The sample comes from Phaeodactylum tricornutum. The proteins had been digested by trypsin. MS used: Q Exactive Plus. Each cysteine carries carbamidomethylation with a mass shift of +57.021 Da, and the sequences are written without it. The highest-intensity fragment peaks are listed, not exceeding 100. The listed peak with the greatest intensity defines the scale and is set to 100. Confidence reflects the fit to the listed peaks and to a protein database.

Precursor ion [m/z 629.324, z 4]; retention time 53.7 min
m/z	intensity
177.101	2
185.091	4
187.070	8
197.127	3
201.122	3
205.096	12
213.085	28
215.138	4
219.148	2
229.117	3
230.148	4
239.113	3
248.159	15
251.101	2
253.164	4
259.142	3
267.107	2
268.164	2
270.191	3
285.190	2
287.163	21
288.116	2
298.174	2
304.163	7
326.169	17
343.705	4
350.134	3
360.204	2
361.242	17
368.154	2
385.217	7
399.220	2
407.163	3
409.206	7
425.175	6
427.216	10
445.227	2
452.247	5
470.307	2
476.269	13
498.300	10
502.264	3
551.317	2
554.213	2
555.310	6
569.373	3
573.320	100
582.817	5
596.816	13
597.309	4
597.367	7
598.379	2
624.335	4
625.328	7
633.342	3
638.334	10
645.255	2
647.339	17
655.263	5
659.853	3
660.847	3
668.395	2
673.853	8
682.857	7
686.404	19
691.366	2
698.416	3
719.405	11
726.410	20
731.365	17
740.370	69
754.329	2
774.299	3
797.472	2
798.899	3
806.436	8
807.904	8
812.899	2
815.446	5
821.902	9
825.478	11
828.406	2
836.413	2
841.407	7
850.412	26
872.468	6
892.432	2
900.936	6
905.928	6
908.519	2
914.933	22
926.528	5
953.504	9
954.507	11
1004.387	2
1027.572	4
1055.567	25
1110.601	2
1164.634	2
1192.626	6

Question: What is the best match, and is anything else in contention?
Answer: LRDIVEVTEHTADYGELPDLTK - very high, 99%

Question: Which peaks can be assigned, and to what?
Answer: y5 at 573.320, b13++ at 740.370, internal PD at 213.085, b15++ at 850.412, b9 at 1055.567, b16++ at 914.933, y5++ at 287.163, b6 at 726.410, y6 at 686.404, y3 at 361.242, internal LPD at 326.169, b13-H2O++ at 731.365, b11++ at 647.339, y2 at 248.159, b10++ at 596.816, y4 at 476.269, b7 at 825.478, internal PDLT at 427.216, b4 at 498.300, b11-H2O++ at 638.334, b14++ at 821.902, b12-H2O++ at 673.853, internal AD at 187.070, b5 at 597.367, b12++ at 682.857, b3 at 385.217, b15-H2O++ at 841.407, y8 at 872.468, internal HTAD at 425.175, b10 at 1192.626, y5-H2O at 555.310, b16-H2O++ at 905.928, b8 at 926.528, y7 at 815.446, y6++ at 343.705, a9 at 1027.572, internal LT at 215.138, b2-NH3 at 253.164, internal PD-CO at 185.091, y2-H2O at 230.148, internal HT at 239.113, internal VT at 201.122, internal ADY at 350.134, a5 at 569.373, a6 at 698.416, internal DI at 229.117, internal LT-H2O at 197.127, b2 at 270.191, internal TEH at 368.154, internal EH at 267.107, b8-H2O at 908.519, a4 at 470.307, internal TAD at 288.116, y7-H2O++ at 399.220, b14-H2O++ at 812.899, y6-H2O at 668.395, a10 at 1164.634
Another precursor seems to contribute: FGVFSPAVYAAK/2 at m/z 628.84, with b2 at 205.096, b3 at 304.163, y4 at 452.247, y5 at 551.317, y7 at 719.405, y8 at 806.436, y9 at 953.504